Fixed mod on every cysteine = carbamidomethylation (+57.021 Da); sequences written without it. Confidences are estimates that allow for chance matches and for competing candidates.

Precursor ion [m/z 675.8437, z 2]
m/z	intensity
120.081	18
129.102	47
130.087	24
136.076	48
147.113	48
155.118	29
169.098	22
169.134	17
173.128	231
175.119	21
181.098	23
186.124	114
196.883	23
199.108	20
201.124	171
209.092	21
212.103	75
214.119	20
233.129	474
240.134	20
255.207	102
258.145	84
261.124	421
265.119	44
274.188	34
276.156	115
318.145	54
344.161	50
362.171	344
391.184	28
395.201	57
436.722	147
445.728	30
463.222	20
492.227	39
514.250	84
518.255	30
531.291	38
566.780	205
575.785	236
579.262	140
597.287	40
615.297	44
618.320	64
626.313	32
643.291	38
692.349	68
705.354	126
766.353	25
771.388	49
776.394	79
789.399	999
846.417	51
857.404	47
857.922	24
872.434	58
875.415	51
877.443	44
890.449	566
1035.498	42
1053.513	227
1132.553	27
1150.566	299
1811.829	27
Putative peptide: VTPYTPLSTDEK (firm)
Theoretical neutral mass: 1349.6715 Da | Precursor error: +1.0 ppm | Matched intensity: 82% | Bonds covered: 11 of 11 | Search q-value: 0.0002 | From protein: Curved DNA-binding protein (SMACR_01860, A0A8S8ZYR5) | Location: 87-98 | Peptide ends: one end was not made by the enzyme | Order taken from the database: none
Peak identities:
120.081	18	unknown
129.102	47	y1-H2O
130.087	24	y1-NH3
136.076	48	immonium Y
147.113	48	y1
155.118	29	unknown
169.098	22	unknown
169.134	17	unknown
173.128	231	a2
175.119	21	unknown
181.098	23	internal TP-H2O
186.124	114	unknown
196.883	23	unknown
199.108	20	internal TP
201.124	171	b2
209.092	21	unknown
212.103	75	unknown
214.119	20	unknown
233.129	474	internal PY-CO
240.134	20	unknown
255.207	102	unknown
258.145	84	y2-H2O
261.124	421	internal PY
265.119	44	internal YT
274.188	34	unknown
276.156	115	y2
318.145	54	unknown
344.161	50	internal TPY-H2O
362.171	344	internal TPY
391.184	28	y3
395.201	57	y7(2+)
436.722	147	y8-H2O(2+)
445.728	30	y8(2+)
463.222	20	internal TPYT
492.227	39	y4
514.250	84	internal PLSTD
518.255	30	y9-H2O(2+)
531.291	38	unknown
566.780	205	y10-H2O(2+)
575.785	236	y10(2+)
579.262	140	y5
597.287	40	unknown
615.297	44	unknown
618.320	64	unknown
626.313	32	y11(2+)
643.291	38	internal PLSTDE
692.349	68	y6
705.354	126	unknown
766.353	25	unknown
771.388	49	y7-H2O
776.394	79	unknown
789.399	999	y7
846.417	51	unknown
857.404	47	unknown
857.922	24	unknown
872.434	58	y8-H2O
875.415	51	unknown
877.443	44	unknown
890.449	566	y8
1035.498	42	y9-H2O
1053.513	227	y9
1132.553	27	y10-H2O
1150.566	299	y10
1811.829	27	unknown

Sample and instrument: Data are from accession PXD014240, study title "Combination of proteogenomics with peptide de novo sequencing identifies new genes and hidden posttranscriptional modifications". Biological source: Sordaria macrospora. Sample conditions: strain: R19027 (wild type); genotype: wild type; genome: PRJNA391581; material: mycelium; time: 7 days; medium: BMM liquid medium; method: trypsin digestion, pH 8. The digestion used trypsin.